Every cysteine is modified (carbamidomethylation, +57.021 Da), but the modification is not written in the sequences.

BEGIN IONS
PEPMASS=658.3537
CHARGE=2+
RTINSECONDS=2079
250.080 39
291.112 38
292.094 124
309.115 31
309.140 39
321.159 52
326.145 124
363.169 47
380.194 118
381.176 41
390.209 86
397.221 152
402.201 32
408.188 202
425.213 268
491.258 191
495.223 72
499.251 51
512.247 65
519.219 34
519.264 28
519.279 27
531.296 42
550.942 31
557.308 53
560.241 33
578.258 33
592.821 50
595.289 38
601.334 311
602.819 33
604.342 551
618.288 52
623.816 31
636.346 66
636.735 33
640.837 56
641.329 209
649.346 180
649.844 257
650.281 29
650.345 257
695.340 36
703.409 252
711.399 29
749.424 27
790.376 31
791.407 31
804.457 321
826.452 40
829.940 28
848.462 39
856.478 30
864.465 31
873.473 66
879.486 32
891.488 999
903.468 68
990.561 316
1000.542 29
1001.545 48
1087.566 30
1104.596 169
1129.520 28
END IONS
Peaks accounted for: [(309.12, "b3-NH3"), (326.15, "b3"), (390.21, "y4"), (397.22, "a4"), (402.20, "internal NVST"), (408.19, "b4-NH3"), (425.21, "b4"), (491.26, "y5"), (495.22, "b5-NH3"), (499.25, "internal PNVST"), (512.25, "b5"), (592.82, "y12-NH3^2"), (595.29, "b6-H2O"), (601.33, "y12^2"), (604.34, "y6"), (649.35, "p-H2O^2"), (649.84, "p-NH3^2"), (650.35, "p-NH3^2 iso1"), (695.34, "b7-NH3"), (703.41, "y7"), (804.46, "y8"), (873.47, "y9-H2O"), (891.49, "y9"), (990.56, "y10"), (1087.57, "y11-NH3"), (1104.60, "y11")]
Match: NPNVSTVITGASR [0.99]
PTMs: none
Elemental formula: C54H94N18O20
Calculated mass: 1314.6892 Da
Precursor error: +2.8 ppm
Bonds covered: 9 of 12

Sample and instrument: This sample is of Adineta vaga origin. The sample: material: whole animal soluble protein extract. Peptides were generated by digestion with trypsin. Acquired on timsTOF Pro.